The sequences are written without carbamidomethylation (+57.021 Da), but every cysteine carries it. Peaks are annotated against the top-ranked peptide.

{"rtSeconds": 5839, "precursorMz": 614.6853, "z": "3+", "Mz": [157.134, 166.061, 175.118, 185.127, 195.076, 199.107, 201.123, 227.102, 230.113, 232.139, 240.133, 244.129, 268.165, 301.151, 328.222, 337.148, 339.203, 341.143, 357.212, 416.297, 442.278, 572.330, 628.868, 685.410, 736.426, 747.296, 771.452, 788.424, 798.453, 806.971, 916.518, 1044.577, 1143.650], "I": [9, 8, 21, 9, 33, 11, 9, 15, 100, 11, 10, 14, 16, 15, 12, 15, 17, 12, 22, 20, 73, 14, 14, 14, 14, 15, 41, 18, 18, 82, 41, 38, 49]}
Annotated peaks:
y3	416.297
y6	788.424
y7	916.518
y8	1044.577
y9	1143.650
y9²⁺	572.330
y10²⁺	628.868
y11²⁺	685.410
y13²⁺	771.452
y14²⁺	806.971
b2	230.113
b3	301.151
y14-NH3²⁺	798.453
int. AAT	244.129
int. TLI	328.222
int. AATL	357.212
Possible identities:
* TQAATLIVQKENELRK - almost certain
Explained intensity: 63%
Bond coverage: 9 of 15
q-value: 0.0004
Precursor neutral mass: 1841.034 Da
Residues the ladder does not order: T1-Q2, A4-T5, E11-E13, L14-K16

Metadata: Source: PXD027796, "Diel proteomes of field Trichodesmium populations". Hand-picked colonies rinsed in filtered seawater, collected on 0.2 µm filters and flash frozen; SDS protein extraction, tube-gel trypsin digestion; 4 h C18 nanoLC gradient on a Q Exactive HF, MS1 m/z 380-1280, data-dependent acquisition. The sample: organism: Trichodesmium; material: colonies of mixed morphology; setting: open ocean surface, subtropical Atlantic; extract: SDS protein extract, tryptic digest. The digestion used trypsin. Run on Q Exactive HF.